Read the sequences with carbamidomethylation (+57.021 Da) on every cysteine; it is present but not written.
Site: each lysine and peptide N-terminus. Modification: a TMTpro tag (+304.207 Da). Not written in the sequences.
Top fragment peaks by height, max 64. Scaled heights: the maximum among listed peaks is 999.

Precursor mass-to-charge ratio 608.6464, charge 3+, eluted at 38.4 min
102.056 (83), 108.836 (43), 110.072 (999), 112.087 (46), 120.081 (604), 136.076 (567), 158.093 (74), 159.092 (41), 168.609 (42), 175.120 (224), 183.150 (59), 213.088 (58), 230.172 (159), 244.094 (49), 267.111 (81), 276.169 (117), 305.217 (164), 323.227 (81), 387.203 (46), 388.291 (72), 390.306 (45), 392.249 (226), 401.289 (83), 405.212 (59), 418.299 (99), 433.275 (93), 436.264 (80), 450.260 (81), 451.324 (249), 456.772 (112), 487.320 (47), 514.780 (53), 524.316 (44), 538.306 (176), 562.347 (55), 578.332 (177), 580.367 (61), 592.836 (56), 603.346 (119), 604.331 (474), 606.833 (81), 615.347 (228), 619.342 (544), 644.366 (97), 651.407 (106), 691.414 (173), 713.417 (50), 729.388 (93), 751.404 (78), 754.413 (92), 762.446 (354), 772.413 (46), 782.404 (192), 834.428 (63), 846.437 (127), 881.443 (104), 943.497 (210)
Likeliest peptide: SPDFTNENPLETR (confidence 99%)
PTMs: only the fixed ones
Elemental formula: C72[13C]7H123N19[15N]2O28
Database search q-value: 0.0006
Taxon: Mus musculus
Neutral mass: 1822.917 Da
Order taken from the database: P2-D3, T5-E7, P9-L10
Annotation: 102.06: imm. E, 112.09: imm. R-NH3, 120.08: imm. F, 158.09: y1-NH3, 175.12: y1, 276.17: y2, 305.22: intact tag, 387.20: y3-H2O, 392.25: b1, 405.21: y3, 604.33: b3, 615.35: y5, 729.39: y6, 751.40: b4, 834.43: b5-H2O
Probable second peptide in the scan: QADYVPSDQDLLR (3+, m/z 608.65): 401.29: y3, 619.34: b3, 782.40: b4, 846.44: y7

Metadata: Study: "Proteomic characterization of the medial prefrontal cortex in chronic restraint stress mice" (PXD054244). This one is from Mus musculus. Sample conditions: material: medial prefrontal cortex. Proteins were digested with trypsin. Measurements were performed with Orbitrap Fusion Lumos as the instrument.